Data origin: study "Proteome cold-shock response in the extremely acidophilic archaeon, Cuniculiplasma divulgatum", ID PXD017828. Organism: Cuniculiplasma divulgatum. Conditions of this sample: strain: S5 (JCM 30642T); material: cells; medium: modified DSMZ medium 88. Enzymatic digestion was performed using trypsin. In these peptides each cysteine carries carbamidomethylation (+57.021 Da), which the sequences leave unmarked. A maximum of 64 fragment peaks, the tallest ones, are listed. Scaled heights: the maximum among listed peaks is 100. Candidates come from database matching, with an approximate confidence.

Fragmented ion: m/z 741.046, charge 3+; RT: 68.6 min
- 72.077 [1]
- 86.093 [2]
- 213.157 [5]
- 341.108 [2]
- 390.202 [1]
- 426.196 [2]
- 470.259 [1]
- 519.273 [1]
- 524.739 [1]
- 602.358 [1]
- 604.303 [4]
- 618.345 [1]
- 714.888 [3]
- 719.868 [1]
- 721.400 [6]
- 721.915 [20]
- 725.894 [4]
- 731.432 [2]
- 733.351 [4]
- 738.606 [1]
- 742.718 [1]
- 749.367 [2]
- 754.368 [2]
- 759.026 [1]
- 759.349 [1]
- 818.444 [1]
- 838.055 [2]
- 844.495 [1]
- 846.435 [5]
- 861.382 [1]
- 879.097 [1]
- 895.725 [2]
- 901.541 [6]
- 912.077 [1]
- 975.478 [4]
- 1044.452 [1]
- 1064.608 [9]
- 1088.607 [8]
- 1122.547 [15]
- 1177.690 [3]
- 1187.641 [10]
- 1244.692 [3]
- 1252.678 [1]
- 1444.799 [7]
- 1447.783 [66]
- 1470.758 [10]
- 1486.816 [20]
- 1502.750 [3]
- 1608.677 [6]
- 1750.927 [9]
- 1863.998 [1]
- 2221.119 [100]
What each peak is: 519.273 = y4, 618.345 = y5 +V, 731.432 = y6 +I, 901.541 = y8 +GI, 1064.608 = y9 +Y, 1177.690 = y10 +I, 818.444 = y14^2, 1750.927 = y15 +D, 1863.998 = y16 +I, 1044.452 = b10, 341.108 = b4-NH3, 2221.119 = p
Ranking:
  QGGDIDDTELIYGIIVDKEK, 90%
Mods: none
Monoisotopic mass: 2220.1162 Da
Intensity explained: 37%
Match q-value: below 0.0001
Order taken from the database: Q1-D4, D7-L10, G13-I14, D17-K20